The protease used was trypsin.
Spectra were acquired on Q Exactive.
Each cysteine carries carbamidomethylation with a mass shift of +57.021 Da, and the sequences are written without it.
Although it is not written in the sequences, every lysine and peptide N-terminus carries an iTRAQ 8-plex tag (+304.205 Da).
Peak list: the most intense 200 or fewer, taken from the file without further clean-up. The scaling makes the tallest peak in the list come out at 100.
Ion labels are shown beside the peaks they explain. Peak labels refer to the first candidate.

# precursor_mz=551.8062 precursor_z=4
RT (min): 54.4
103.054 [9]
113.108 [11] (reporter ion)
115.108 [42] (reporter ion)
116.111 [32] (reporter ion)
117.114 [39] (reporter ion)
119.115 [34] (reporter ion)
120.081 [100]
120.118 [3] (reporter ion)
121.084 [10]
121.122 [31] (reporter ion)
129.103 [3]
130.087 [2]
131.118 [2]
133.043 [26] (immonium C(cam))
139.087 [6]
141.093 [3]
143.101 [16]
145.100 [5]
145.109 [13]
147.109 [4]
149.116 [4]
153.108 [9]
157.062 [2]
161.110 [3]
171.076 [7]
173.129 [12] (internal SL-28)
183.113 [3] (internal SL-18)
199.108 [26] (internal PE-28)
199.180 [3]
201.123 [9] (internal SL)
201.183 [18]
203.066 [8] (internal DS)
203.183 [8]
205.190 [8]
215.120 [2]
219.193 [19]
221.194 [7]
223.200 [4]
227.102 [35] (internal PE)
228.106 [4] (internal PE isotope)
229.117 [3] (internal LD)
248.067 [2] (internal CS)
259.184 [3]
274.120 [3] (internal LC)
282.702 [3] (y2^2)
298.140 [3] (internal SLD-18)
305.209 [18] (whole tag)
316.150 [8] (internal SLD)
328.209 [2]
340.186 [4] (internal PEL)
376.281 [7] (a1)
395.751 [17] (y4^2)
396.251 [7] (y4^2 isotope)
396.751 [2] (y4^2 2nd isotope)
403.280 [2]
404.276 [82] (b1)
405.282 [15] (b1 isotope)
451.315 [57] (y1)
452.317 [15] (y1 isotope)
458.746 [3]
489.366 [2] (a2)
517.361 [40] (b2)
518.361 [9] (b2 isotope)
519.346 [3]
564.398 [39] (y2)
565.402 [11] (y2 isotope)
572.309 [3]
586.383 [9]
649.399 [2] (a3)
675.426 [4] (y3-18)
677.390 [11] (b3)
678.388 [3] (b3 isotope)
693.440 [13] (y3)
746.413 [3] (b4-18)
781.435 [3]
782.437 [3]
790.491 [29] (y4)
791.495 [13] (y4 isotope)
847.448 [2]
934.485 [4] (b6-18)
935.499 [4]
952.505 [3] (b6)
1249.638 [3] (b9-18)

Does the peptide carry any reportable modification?
No.

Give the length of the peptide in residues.
The peptide has 14 residues.

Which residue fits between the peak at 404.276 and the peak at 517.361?
The residue matching the gap of 113.085 is leucine or isoleucine (L/I), residue mass 113.084.

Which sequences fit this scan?
VLCSTSLDSFPELK
P(correct): 99%

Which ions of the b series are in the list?
b1, b2, b3 and b6.

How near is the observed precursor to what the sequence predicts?
The calculated value is m/z 551.8078, and the resulting error is -2.8 ppm.

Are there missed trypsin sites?
Zero.